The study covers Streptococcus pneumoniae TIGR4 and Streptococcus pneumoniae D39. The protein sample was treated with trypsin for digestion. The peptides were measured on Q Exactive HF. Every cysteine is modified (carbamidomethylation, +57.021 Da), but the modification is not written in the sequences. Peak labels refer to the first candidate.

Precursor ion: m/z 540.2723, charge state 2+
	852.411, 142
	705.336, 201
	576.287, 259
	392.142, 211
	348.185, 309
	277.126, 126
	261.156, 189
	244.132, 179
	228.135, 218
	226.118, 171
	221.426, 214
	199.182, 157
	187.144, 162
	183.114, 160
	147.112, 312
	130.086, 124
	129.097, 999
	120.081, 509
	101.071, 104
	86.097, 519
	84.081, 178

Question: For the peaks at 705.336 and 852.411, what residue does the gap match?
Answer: The spacing comes out at 147.075. That corresponds to phenylalanine (F), residue mass 147.068.

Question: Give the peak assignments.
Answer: Imm-K-NH3 84.081; Imm-L/I 86.097; a2+ 101.071; Imm-F 120.081; y1-NH3+ 130.086; y1+ 147.112; b3+ 228.135; y2-NH3+ 244.132; y2+ 261.156; y3+ 348.185; internal-FED 392.142; y6+ 705.336; y7+ 852.411

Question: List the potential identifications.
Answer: AGVFEDLSNK
Estimated probability: 99%
Lower-ranked matches: none found

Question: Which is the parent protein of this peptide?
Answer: Sugar ABC transporter, sugar-binding protein (rafE, A0A0H2ZPT8, Streptococcus pneumoniae), residues 105 to 114.